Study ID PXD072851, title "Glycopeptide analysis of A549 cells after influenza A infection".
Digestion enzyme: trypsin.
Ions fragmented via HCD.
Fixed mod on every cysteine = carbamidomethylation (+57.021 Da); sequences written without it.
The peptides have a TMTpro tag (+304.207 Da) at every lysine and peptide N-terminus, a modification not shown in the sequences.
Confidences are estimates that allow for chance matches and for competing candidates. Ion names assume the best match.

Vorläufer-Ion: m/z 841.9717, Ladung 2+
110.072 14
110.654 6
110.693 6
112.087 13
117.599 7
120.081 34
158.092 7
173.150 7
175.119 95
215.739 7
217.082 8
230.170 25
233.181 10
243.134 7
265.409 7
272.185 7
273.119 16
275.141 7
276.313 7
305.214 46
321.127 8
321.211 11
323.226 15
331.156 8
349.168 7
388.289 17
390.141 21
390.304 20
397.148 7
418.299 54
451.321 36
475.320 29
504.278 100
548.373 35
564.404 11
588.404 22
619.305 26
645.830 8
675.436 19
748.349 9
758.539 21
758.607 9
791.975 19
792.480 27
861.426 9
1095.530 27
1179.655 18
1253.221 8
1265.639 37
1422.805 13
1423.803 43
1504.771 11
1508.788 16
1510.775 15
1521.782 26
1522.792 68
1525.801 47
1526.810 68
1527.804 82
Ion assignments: 112.087: imm(R-NH3), 120.081: imm(F), 158.092: y(1)-NH3, 175.119: y(1), 273.119: y(2)-NH3, 305.214: tag ion, 390.304: a(1), 418.299: b(1), 475.320: b(2), 504.278: y(4), 588.404: b(3), 619.305: y(5), 675.436: b(4), 748.349: y(6), 861.426: y(7), 1095.530: y(9), 1179.655: b(8), 1265.639: y(11)
Potential peptides:
#1 LGISFLEDLTDR (confidence 0.99)
Calculated mass: 1681.9211 Da; Precursor mass error: +4.6 ppm; Cleavages seen: 9 of 11; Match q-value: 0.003; Protein match: Zinc finger and BTB domain-containing protein 38 (ZBTB38, Q8NAP3); Location: 114-125; Organism: Homo sapiens; Observed mass: 1681.929 Da